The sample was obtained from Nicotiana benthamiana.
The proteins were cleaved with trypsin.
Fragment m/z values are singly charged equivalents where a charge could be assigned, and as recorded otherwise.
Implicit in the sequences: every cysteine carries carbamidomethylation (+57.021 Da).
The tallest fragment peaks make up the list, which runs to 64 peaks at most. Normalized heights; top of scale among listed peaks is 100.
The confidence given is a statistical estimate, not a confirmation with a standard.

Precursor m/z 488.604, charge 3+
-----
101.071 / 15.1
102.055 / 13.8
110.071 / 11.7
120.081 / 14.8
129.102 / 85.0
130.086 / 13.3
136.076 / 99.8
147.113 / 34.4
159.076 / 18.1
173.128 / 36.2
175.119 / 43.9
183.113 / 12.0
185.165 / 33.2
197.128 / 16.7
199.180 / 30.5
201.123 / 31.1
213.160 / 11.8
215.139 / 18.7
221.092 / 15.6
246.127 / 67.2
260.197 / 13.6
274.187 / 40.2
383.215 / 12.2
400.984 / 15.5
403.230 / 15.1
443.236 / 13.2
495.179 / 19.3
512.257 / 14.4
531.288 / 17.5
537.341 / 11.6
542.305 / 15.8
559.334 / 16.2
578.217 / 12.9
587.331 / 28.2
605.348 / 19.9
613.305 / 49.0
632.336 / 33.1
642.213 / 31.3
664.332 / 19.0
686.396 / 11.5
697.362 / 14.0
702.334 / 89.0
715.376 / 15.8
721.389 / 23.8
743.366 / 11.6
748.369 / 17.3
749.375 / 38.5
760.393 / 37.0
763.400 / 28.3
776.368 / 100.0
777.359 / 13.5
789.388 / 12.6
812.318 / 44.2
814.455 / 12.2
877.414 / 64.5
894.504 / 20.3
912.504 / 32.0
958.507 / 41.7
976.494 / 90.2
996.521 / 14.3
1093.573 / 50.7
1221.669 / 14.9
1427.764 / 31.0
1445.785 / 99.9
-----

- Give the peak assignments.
  175.119 y1+ | 531.288 y4+ | 632.336 y5+ | 760.393 y6+ | 996.521 y8+ | 1093.573 y9+ | 1221.669 y10+ | 743.366 y6-NH3+ | 587.331 b5-H2O+ | 686.396 b6-H2O+ | 814.455 b7-H2O+ | 102.055 a1+ | 215.139 a2+ | 101.071 immonium Q | 110.071 immonium H

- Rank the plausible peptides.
  1. ELKPHVQTVEQR, probability 99%

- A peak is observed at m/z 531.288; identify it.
  The signal at m/z 531.288 corresponds to y4+, namely the last 4 residues (VEQR), charge 1+.